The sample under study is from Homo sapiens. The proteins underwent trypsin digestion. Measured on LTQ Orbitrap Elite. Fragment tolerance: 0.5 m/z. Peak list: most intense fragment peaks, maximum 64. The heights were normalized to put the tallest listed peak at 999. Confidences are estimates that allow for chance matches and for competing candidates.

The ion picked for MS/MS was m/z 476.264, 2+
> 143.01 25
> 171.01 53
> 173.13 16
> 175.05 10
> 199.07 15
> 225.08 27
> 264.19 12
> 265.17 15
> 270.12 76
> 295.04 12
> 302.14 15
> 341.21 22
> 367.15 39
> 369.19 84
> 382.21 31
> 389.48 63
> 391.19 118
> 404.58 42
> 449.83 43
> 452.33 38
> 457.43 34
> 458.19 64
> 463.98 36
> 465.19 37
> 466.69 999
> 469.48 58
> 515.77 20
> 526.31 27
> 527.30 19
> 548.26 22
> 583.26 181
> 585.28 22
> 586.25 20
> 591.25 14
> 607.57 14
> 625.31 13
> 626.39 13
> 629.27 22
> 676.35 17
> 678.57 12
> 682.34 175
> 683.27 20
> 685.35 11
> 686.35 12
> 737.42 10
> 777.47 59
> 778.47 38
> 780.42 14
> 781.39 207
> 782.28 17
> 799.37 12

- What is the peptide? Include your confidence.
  {"AVVVTDGER[Label:13C(6)]": "98%"}

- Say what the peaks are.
  367.15: y(3) +GER[Label:13C(6)]; 583.26: y(5) +TD; 682.34: y(6) +V; 781.39: y(7) +V; 391.19: y(7)++; 171.01: b(2) +AV; 270.12: b(3) +V; 369.19: b(4) +V; 585.28: b(6) +TD; 465.19: y(4)-NH3; 452.33: b(5)-H2O; 143.01: a(2); 341.21: a(4); 683.27: y(6) M+1; 782.28: y(7) M+1